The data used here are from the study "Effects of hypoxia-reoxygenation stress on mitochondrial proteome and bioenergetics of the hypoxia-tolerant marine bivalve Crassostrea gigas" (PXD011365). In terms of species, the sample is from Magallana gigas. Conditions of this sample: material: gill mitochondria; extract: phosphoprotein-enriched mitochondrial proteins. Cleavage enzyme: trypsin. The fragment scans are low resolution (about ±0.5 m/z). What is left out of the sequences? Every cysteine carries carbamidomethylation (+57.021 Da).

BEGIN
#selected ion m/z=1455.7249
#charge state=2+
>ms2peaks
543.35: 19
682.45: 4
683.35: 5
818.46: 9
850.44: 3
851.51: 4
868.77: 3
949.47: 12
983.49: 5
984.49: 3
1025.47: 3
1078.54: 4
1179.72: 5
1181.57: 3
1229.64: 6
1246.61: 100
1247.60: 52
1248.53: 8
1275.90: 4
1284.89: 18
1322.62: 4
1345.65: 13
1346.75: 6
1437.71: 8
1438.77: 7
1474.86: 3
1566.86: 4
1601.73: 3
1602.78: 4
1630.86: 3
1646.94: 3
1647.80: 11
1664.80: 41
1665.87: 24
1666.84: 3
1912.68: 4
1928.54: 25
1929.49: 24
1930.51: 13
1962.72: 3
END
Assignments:
1246.61 y11
1247.60 y11 isotope
1664.80 b15
1665.87 b15 isotope
543.35 y5
1284.89 y23(2+)
1345.65 y12
949.47 y8
1647.80 b15-17
818.46 y7
1437.71 b13
1438.77 b13 isotope
1229.64 y11-17
1346.75 y12 isotope
1179.72 y21(2+)
983.49 b9
682.45 b6
851.51 b8-17
1078.54 y9
1602.78 y14 isotope
1601.73 y14
850.44 b8-18
1646.94 b15-18
984.49 b9 isotope
1181.57 b11
Top hit: INDPIESVDPTQQQVPAEMFQPLTGR - near certain
Chemical formula: C126H200N34O43S | Error: +4.2 ppm | Backbone bonds with an ion: 13 of 25 | Order taken from the database: I1-D3, P4-I5, S7-D9, P10-T11, P16-A17, F20-Q21, P22-R26